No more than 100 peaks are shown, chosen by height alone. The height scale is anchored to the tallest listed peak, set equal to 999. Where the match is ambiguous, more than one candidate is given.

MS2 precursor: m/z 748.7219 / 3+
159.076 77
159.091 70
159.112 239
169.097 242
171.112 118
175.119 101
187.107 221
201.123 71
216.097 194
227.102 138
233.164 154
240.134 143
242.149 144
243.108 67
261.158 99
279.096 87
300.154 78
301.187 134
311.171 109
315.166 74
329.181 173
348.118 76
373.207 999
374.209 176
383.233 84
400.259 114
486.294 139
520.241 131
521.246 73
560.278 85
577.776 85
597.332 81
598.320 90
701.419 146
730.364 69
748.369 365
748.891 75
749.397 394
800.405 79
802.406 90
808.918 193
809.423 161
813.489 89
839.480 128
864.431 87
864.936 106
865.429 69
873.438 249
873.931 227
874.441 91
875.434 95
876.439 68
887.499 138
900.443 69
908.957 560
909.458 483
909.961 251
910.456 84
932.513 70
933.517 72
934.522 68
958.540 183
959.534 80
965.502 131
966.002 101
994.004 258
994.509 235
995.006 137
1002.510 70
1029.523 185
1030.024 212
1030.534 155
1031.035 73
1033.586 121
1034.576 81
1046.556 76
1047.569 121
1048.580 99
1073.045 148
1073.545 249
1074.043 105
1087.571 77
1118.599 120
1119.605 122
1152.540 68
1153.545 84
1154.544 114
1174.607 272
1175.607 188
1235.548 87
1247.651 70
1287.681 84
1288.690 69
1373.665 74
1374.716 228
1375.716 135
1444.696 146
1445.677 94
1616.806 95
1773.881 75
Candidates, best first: {"VSAGLAENQSLSEAWSKIPEK": "confident, 99%"}
Modifications: none; Formula: C98H158N26O34; Calculated mass: 2243.1434 Da; Precursor error: +0.2 ppm; Explained intensity: 64%; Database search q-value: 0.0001
Interpreted peaks: y3 (373.207), y16²⁺ (908.957), y16²⁺ M+1 (909.458), y10 (1174.607), y18²⁺ (994.004), y16²⁺ M+2 (909.961), y15²⁺ (873.438), y20²⁺ M+1 (1073.545), b2-H2O (169.097), a2 (159.112), y18²⁺ M+1 (994.509), y12 (1374.716), b2 (187.107), y19²⁺ M+1 (1030.024), internal QS (216.097), y14²⁺ (808.918), y10 M+1 (1175.607), y19²⁺ (1029.523), y8 (958.540), y3 M+1 (374.209), internal QSL (329.181), y14²⁺ M+1 (809.423), y19²⁺ M+2 (1030.534), y20²⁺ (1073.045), y6 (701.419), internal AGL (242.149), b3-H2O (240.134), y4 (486.294), internal PE (227.102), y7 (887.499), y18²⁺ M+2 (995.006), y12 M+1 (1375.716), y17²⁺ (965.502), internal GL (171.112), internal QSL-H2O (311.171), y15-NH3²⁺ (864.936), y20²⁺ M+2 (1074.043), y17²⁺ M+1 (966.002), y14 (1616.806), y15-H2O²⁺ (864.431), y16²⁺ M+3 (910.456), y11 (1287.681), y14-NH3²⁺ (800.405), internal SA (159.076), y9 (1087.571), b4 (315.166), y19²⁺ M+3 (1031.035), internal SL (201.123), W immonium (159.091), y11 M+1 (1288.690), y16-NH3²⁺ (900.443), internal NQ (243.108)

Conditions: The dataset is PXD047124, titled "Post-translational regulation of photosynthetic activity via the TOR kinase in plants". Species of origin: Nicotiana benthamiana. Recorded for this sample: material: leaf; treatment: biotin labelling; extract: streptavidin enrichment of biotinylated proteins. Cleavage enzyme: trypsin. The peptide ions were fragmented by HCD; the mass spectrometer was Q Exactive.